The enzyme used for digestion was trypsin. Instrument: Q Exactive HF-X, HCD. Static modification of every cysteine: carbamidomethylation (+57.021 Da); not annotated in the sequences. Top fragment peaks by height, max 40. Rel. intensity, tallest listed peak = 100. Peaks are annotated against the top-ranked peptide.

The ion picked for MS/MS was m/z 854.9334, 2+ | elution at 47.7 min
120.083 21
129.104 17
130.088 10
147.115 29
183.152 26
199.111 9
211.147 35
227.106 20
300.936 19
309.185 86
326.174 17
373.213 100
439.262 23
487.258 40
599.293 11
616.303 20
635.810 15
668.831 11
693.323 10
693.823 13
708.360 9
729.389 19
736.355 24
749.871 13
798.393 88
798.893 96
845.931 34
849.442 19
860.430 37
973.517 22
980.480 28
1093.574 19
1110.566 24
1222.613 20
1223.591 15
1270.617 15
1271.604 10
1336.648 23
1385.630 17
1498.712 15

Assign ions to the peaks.
147.115 is y1; 373.213 is y3; 487.258 is y4; 616.303 is y5; 729.389 is y6; 860.430 is y7; 973.517 is y8; 1270.617 is y10; 635.810 is y10++; 1385.630 is y11; 693.323 is y11++; 1498.712 is y12; 749.871 is y12++; 798.393 is y13++; 211.147 is b2; 439.262 is b4; 599.293 is b5; 736.355 is b6; 849.442 is b7; 980.480 is b8; 1093.574 is b9; 1222.613 is b10; 1336.648 is b11; 668.831 is b11++; 129.104 is y1-H2O; 130.088 is y1-NH3; 708.360 is b12-H2O++; 183.152 is a2; 845.931 is precursor-H2O++; 199.111 is internal PE-CO; 227.106 is internal PE; 326.174 is internal PLD; 693.823 is y11++ M+1; 798.893 is y13++ M+1

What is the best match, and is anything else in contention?
LPLDCHLMIENPEK
Probability correct: 0.99

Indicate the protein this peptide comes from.
Ribulose-phosphate 3-epimerase (rpe, A0A2R8A0M6, Carnobacterium divergens), residues 59 to 72.